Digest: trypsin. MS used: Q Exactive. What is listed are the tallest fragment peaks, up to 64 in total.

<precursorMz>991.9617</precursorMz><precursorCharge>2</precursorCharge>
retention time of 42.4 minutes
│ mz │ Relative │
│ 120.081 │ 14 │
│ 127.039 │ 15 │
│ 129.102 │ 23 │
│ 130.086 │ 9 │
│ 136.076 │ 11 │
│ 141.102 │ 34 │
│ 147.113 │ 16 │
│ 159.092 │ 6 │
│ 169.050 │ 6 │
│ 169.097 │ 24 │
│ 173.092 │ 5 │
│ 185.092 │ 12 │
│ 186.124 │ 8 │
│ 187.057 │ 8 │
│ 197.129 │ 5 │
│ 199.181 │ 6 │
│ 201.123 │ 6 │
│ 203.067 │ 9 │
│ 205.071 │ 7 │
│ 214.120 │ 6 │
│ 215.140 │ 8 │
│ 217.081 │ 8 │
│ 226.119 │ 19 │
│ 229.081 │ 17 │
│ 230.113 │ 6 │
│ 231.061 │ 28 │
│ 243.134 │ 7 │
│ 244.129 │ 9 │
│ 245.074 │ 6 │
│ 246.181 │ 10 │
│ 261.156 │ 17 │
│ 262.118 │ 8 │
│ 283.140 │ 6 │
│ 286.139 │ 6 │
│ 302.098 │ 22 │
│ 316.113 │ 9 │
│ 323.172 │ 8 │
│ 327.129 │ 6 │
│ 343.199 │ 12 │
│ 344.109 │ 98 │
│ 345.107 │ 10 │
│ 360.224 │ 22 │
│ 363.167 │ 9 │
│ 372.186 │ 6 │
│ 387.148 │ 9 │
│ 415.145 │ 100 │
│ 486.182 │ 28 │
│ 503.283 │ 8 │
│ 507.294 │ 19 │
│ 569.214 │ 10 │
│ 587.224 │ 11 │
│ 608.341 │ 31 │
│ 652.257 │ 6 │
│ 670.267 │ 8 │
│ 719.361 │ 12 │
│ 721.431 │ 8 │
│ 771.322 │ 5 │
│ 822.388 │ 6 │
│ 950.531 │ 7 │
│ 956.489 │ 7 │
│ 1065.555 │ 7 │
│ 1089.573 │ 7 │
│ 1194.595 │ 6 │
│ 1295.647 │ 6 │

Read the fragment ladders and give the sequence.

A neutral mass of 1981.909 Da follows from the precursor at m/z 991.9617 with charge 2+.

y series, C-terminal end first, starting from the mass of water plus a proton (19.018):
y1 147.113: +128.095 = K
y2 246.181: +99.068 = V
y3 360.224: +114.043 = N
y4 507.294: +147.070 = F
y5 608.341: +101.047 = T
y6 721.431: +113.090 = L/I
y8 950.531: +229.100 = possibly Q + T
y9 1065.555: +115.024 = D
y10 1194.595: +129.040 = E
y11 1295.647: +101.052 = T
From: last y ion; to: whole peptide (MH+); difference: 687.27 = an unresolved gap

The b ladder begins at 1.007 (a proton) and is read from the N-terminus:
b2 229.081: +228.074 = possibly M + P, or N + N
b3 344.109: +115.028 = D
b4 415.145: +71.036 = A
b5 486.182: +71.037 = A
b6 587.224: +101.042 = T

Given the precursor mass, the b ion at 587.224 and the y ion at 1295.647 break bonds that are 101.05 apart: T

That gives [228.074 Da]DAATTTED[229.100 Da]LTFNVK; these steps do not settle the rest. L is written for L/I.

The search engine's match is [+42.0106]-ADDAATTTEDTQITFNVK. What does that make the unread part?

[+42.0106]-AD weighs 228.075, for the gap of 228.074.
TQ weighs 229.106, for the gap of 229.100.
The peptide's calculated mass is 1981.912 Da.

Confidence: almost certain, 99%
Marked peaks: 147.113 y1 +K; 246.181 y2 +V; 360.224 y3 +N; 507.294 y4 +F; 608.341 y5 +T; 721.431 y6 +I; 950.531 y8 +TQ; 1065.555 y9 +D; 1194.595 y10 +E; 1295.647 y11 +T; 229.081 b2 +[+42.0106]-AD; 344.109 b3 +D; 415.145 b4 +A; 486.182 b5 +A; 587.224 b6 +T; 129.102 y1-18; 130.086 y1-17; 343.199 y3-17; 569.214 b6-18; 670.267 b7-18; 771.322 b8-18; 316.113 a3; 387.148 a4; 173.092 internal AT; 186.124 internal NV-28; 197.129 internal IT-18; 203.067 internal DD-28; 214.120 internal NV; 215.140 internal IT; 217.081 internal DT; 226.119 internal AAT-18; 230.113 internal TQ; 231.061 internal DD; 244.129 internal AAT; 245.074 internal ED; 262.118 internal FN; 302.098 internal DDA; 363.167 internal TFN; 120.081 imm(F)